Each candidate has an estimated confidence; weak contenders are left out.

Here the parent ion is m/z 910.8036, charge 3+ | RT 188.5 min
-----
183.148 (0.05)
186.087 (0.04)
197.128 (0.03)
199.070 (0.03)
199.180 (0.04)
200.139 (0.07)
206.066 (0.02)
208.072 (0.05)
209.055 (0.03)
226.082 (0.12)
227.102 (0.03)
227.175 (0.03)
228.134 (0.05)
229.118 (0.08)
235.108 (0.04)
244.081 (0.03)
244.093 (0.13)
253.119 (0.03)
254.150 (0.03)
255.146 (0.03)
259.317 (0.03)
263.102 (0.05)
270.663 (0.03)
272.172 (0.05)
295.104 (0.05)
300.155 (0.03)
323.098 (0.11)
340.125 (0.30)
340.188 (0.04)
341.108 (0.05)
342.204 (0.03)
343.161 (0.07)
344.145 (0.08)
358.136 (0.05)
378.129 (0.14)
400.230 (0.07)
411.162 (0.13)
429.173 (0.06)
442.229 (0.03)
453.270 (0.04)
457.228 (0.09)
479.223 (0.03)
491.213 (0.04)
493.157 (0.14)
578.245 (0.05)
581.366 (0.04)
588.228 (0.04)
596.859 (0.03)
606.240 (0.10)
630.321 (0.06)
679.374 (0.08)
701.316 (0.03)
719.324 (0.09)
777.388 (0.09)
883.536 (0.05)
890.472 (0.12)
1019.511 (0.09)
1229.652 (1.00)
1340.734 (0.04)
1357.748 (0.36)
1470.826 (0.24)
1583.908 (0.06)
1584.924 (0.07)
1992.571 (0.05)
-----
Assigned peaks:
y2 +PR 272.172
y3 +Q 400.230
y5 +TE 630.321
y6 +F 777.388
y7 +L 890.472
y8 +E 1019.511
y10 +PI 1229.652
y11 +K 1357.748
y11^2 679.374
y12 +I 1470.826
y13 +L 1583.908
b2 +EN 244.093
b3 +N 358.136
b4 +A 429.173
y2-17 255.146
b2-18 226.082
b3-18 340.125
b3-17 341.108
b4-18 411.162
internal-NA 186.087
internal-LL-28 199.180
internal-LL 227.175
internal-LD 229.118
internal-DF-28 235.108
internal-DF 263.102
internal-ALD 300.155
internal-PIE 340.188
internal-DLL 342.204
internal-DDL 344.145
internal-DFD 378.129
internal-PIEL 453.270
internal-DDLL 457.228
internal-LDFD 491.213
internal-DFDD 493.157
y13 isotope 1584.924
Potential peptides:
#1 ENNALDFDDLLIKPIELFTEQPR [99%]
Mods: none
Elemental formula: C123H192N30O40
Share of listed intensity explained: 76%
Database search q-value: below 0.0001
From protein: DNA 3'-5' helicase (uvrD, Q8KFI3)
Position in protein: 194-216
Organism: Chlorobaculum tepidum
Order not shown by the fragments: E1-N2, L5-L10, P14-I15, T19-E20, P22-R23

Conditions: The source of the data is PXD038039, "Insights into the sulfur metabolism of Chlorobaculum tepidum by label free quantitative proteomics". The specimen is from Chlorobaculum tepidum TLS. The sample: material: whole cell lysate; time: 40 hours post incubation. Enzymatic digestion was performed using trypsin. Fragmentation by HCD.